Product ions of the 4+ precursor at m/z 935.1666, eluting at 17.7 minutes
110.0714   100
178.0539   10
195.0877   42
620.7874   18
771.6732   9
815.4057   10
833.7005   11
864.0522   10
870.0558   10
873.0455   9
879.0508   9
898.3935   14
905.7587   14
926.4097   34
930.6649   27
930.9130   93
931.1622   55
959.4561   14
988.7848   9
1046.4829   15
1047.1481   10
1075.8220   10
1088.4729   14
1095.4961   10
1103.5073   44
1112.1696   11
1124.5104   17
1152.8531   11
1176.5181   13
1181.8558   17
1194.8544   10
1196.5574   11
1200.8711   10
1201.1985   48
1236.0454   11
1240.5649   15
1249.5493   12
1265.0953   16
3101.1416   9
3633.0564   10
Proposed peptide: HGSSSGSSSSYGQHGSGSRQSLGHGQHGSGSGQSPSPSR
Probability: 0.90
Modifications: none | Precursor mass error: +1.8 ppm | Intensity explained: 70% | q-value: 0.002 | Species: Homo sapiens | Measured neutral mass: 3736.637 Da | Order taken from the database: S4-G6, S10-Q13, G15-G23, G25-Q26, G30-S31, G32-R39
Ions assigned:
110.0714   100 Imm-H
178.0539   10 ?
195.0877   42 b2
620.7874   18 y13++
771.6732   9 b24+++
815.4057   10 y8
833.7005   11 ?
864.0522   10 ?
870.0558   10 ?
873.0455   9 ?
879.0508   9 b27+++
898.3935   14 ?
905.7587   14 ?
926.4097   34 ?
930.6649   27 precursor-H2O++++
930.9130   93 precursor-NH3++++
931.1622   55 precursor-NH3++++ iso1
959.4561   14 y10
988.7848   9 y30+++
1046.4829   15 y11
1047.1481   10 ?
1075.8220   10 y33+++
1088.4729   14 b23++
1095.4961   10 ?
1103.5073   44 y12
1112.1696   11 ?
1124.5104   17 ?
1152.8531   11 y36+++
1176.5181   13 b25-H2O++
1181.8558   17 y37+++
1194.8544   10 ?
1196.5574   11 y25++
1200.8711   10 y38+++
1201.1985   48 ?
1236.0454   11 ?
1240.5649   15 y13
1249.5493   12 b26++
1265.0953   16 y26++
3101.1416   9 ?
3633.0564   10 ?

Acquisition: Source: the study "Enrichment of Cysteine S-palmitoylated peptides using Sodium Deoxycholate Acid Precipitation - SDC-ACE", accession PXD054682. The study covers Acyrthosiphon pisum and Mus musculus. The study introduces SDC-ACE, an enrichment method for S-palmitoylated peptides based on their co-precipitation with sodium deoxycholate under acidic conditions. It is applied to mouse brain, to six mouse tissues compared by TMTpro labelling, and to brains of diabetic db/db mice versus wild type. Conditions of this sample: material: tissue membrane protein fraction (pooled TMT mix of six tissues); tmt channels: kidney, heart, brain, liver, brown adipose tissue, white adipose tissue (2 replicates each), tissue mixture; extract: SDC-ACE enriched de-palmitoylated peptides; method: TMTpro labelling, high pH RP fractionation, Orbitrap Exploris 480, HCD; fraction: high pH fraction 05. Enzyme used for proteolysis: trypsin. The fragmentation method was HCD.